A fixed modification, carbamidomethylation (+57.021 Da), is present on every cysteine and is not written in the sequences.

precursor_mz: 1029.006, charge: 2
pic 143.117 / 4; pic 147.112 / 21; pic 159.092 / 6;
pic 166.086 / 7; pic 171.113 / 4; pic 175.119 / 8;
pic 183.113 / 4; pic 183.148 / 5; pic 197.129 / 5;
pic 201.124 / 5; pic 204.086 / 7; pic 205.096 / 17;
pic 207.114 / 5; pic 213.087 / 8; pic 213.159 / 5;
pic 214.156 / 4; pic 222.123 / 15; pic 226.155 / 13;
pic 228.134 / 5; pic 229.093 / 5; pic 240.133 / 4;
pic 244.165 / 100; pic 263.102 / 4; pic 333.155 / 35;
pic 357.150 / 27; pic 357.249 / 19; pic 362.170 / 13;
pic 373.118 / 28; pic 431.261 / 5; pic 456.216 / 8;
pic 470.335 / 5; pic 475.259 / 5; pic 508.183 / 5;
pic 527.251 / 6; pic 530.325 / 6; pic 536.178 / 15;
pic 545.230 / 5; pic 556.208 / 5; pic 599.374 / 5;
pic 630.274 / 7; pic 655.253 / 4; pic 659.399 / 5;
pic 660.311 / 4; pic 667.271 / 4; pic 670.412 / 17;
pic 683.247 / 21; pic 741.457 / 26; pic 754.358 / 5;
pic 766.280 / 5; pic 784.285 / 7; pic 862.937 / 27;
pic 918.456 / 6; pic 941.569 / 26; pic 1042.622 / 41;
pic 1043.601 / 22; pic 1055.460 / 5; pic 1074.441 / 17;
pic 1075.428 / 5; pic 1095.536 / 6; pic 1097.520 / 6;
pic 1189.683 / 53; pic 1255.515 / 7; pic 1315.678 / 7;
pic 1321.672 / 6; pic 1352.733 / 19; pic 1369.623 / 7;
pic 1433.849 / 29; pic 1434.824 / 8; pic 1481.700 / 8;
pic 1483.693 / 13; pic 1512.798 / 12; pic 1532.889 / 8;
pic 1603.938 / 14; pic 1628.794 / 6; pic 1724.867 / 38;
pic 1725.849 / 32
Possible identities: {"FGQPDCYFTSLAAELLPK": 0.99}
Modified residues: only the fixed ones
Theoretical neutral mass: 2055.9976 Da
Backbone bonds with an ion: 14 of 17
Fragment ions:
| m/z | ion |
|---|---|
| 147.11 | y1 |
| 244.17 | y2 |
| 357.25 | y3 |
| 470.34 | y4 |
| 599.37 | y5 |
| 670.41 | y6 |
| 741.46 | y7 |
| 941.57 | y9 |
| 1042.62 | y10 |
| 1189.68 | y11 |
| 1352.73 | y12 |
| 1512.80 | y13 |
| 1724.87 | y15 |
| 862.94 | y15(2+) |
| 205.10 | b2 |
| 333.16 | b3 |
| 545.23 | b5 |
| 226.16 | y2-H2O |
| 918.46 | y16-NH3(2+) |
| 183.11 | int SL-H2O |
| 201.12 | int SL |
| 213.09 | int PD |
| 373.12 | int PDC |
| 536.18 | int PDCY |
| 683.25 | int PDCYF |

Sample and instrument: The sample was obtained from Nasonia vitripennis. Proteomic profiling of heads, legs and testes of Nasonia vitripennis males across four successive pupal stages (white, red-eyed white, bicolor, black nymph), with a focus on testis differentiation. Each tissue and stage was sampled as three independent pools of 64 wasps. The peptides result from digestion with trypsin. Instrument | Q Exactive HF.